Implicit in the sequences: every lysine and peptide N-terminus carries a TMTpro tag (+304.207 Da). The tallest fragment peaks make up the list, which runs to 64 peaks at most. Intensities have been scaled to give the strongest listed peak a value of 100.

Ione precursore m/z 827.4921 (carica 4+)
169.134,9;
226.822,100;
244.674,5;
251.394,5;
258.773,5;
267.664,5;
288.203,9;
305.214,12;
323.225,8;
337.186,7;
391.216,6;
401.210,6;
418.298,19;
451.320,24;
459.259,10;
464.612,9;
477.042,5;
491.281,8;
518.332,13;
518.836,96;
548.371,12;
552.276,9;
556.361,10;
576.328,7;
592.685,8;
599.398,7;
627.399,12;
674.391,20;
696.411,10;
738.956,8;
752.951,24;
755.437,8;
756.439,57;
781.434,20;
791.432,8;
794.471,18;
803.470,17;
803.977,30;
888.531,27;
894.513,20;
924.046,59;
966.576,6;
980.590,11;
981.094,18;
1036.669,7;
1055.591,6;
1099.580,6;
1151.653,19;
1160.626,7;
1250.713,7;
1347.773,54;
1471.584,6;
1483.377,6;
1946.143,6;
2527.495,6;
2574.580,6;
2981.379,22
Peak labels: 288.203 [y2 +LR], 781.434 [y6], 391.216 [y6(2+)], 894.513 [y7 +I], 1151.653 [y10 +GTV], 576.328 [y10(2+)], 1250.713 [y11 +V], 1347.773 [y12 +P], 674.391 [y12(2+)], 491.281 [b2 +AD], 1036.669 [b4 +IK], 518.836 [b4(2+)], 696.411 [b8(2+)], 752.951 [b9(2+) +L], 803.470 [b10(2+) +T], 888.531 [b12(2+) +LG], 924.046 [b13(2+) +A], 980.590 [b14(2+) +I], 794.471 [b10-H2O(2+)], 305.214 [intact tag], 803.977 [b10(2+) iso1], 981.094 [b14(2+) iso1]
ID: ADIKPGNSLTLGAIPVGTVIHNIELR [99%]
PTMs: only the fixed ones; Mass error: +2.2 ppm; Intensity explained: 53%; Bond coverage: 13 of 25; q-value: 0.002; Protein's organism: Bdellovibrio bacteriovorus; Measured neutral mass: 3305.939 Da; Order not shown by the fragments: A1-D2, I3-K4, P5-S8, L11-G12, G17-V19, H21-E24, L25-R26

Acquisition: Enzyme: trypsin. For these measurements the instrument was Orbitrap Fusion Lumos.